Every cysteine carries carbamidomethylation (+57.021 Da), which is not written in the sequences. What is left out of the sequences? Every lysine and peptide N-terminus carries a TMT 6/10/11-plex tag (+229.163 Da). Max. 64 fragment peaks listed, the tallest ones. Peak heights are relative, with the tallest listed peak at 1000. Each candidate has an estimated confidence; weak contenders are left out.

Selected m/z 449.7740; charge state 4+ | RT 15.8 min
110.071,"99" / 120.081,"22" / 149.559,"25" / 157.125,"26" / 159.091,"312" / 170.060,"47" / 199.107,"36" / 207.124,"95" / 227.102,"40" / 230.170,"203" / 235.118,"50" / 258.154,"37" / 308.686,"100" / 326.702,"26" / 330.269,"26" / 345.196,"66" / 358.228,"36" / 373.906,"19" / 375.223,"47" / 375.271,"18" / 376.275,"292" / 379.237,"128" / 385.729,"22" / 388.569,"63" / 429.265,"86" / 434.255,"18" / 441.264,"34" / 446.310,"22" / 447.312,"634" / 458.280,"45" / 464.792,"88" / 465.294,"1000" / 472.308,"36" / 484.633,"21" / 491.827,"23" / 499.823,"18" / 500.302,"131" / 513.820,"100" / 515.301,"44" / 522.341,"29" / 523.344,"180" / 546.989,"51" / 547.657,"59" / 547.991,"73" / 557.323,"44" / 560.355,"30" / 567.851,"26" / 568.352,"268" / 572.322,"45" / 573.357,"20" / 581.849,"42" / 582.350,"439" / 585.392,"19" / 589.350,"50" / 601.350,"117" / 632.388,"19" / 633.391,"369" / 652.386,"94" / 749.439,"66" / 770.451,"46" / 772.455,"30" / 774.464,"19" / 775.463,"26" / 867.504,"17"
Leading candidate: DLGGKPHWAK
How sure: near certain
PTMs: only the fixed ones; Chemical formula: C75[13C]12H137N18[15N]3O19; Precursor mass error: -2.5 ppm; Source protein: D-arabinono-1,4-lactone oxidase (CTHT_0014270, G0S1N8); Protein positions: 458-467; Taxon: Chaetomium thermophilum; Observed mass: 1795.067 Da
Fragment annotation: y1+ at 376.275, y2+ at 447.312, y3+ at 633.391, y4+ at 770.451, y4++ at 385.729, y5+ at 867.504, y5++ at 434.255, y9+++ at 484.633, b1+ at 345.196, b2+ at 458.280, b3+ at 515.301, b4+ at 572.322, b5++ at 465.294, b6++ at 513.820, b7++ at 582.350, b7+++ at 388.569, y3-NH3++ at 308.686, internal-PH-CO at 207.124, internal-PH at 235.118, internal-GGK at 472.308, internal-LGGK at 585.392, imm. H at 110.071, imm. W at 159.091, tag ion at 230.170
Probably co-isolated: QAATPEFK [z=3] - b2+ at 429.265, b3+ at 500.302, y2+ at 523.344, b4+ at 601.350, y3+ at 652.386, y4+ at 749.439

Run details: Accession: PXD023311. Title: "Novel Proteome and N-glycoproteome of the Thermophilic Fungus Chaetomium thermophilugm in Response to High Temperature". The sample was sourced from Thermochaetoides thermophila. Experimental condition: strain: CGMCC 3.17990; material: mycelium; medium: CCM medium; time: 3 days growth; temperature: 30, 50 and 55 °C mixed in one TMT set; fraction: 1. Proteins were subjected to digestion with trypsin. Instrument: Q Exactive Plus; fragmentation: HCD.